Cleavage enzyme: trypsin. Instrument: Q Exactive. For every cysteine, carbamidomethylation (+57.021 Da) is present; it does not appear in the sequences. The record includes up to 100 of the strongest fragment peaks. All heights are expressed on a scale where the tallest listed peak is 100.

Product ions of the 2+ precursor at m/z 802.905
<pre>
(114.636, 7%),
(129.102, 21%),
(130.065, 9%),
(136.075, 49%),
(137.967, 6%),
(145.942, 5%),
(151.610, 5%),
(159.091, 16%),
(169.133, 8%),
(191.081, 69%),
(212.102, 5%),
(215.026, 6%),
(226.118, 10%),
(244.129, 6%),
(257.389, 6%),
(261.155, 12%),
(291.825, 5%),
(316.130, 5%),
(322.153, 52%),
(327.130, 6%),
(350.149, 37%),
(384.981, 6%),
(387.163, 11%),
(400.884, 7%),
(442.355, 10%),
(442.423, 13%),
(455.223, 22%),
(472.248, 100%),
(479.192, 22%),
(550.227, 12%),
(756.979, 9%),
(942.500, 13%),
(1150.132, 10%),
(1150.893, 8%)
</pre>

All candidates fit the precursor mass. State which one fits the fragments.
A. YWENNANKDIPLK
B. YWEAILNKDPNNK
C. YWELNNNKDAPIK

Pick B, YWEAILNKDPNNK.

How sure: 99%
Marked peaks:
- 129.102: y1-H2O
- 136.075: Imm-Y
- 159.091: Imm-W
- 212.102: internal PN
- 244.129: y2-NH3
- 261.155: y2
- 316.130: internal WE
- 322.153: a2
- 327.130: internal DPN
- 350.149: b2
- 387.163: internal WEA
- 455.223: y4-NH3
- 472.248: y4
- 479.192: b3
- 550.227: b4
- 942.500: y8